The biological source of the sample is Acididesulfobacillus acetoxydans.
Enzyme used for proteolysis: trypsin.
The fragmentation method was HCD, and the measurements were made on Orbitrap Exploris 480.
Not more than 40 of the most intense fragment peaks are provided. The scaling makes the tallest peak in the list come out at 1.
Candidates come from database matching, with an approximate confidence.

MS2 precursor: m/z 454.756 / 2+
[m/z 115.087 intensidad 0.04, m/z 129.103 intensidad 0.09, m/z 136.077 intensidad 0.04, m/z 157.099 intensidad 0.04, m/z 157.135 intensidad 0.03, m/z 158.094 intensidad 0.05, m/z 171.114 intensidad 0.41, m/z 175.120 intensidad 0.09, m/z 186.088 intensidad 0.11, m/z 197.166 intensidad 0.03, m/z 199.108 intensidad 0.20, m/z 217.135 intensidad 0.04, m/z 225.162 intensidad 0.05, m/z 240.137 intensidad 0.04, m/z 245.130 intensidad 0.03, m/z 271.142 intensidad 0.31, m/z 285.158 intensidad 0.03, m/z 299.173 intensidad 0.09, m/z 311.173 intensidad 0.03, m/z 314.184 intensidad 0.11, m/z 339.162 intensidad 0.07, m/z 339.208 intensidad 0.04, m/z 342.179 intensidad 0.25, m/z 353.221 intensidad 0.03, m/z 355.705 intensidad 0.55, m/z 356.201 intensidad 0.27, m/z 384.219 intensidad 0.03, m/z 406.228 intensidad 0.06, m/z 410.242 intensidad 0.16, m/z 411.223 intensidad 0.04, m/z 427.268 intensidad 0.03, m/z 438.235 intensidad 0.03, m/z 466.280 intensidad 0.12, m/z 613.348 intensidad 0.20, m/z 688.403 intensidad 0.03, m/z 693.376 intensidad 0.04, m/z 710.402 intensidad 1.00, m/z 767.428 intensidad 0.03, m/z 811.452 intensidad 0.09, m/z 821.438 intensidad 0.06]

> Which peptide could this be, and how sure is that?
* PTPFYKR [near certain]

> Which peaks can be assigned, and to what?
710.402 (y5); 355.705 (y5^2+); 171.114 (a2); 199.108 (b2); 613.348 (y4); 466.280 (y3); 811.452 (y6); 175.120 (y1); 406.228 (y6^2+); 158.094 (y1-NH3); 693.376 (y5-NH3); 217.135 (int PF-CO); 136.077 (imm Y); 245.130 (int PF)

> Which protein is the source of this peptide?
Aminomethyltransferase (gcvT, A0A8S0WQU4), residues 363 to 369.

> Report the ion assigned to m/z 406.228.
m/z 406.228: y6^2+, the last 6 residues (TPFYKR), charge 2+.

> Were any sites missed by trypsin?
1 in total, after K6.

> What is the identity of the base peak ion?
The peak at m/z 710.402 belongs to y5, i.e. the last 5 residues (PFYKR), charge 1+.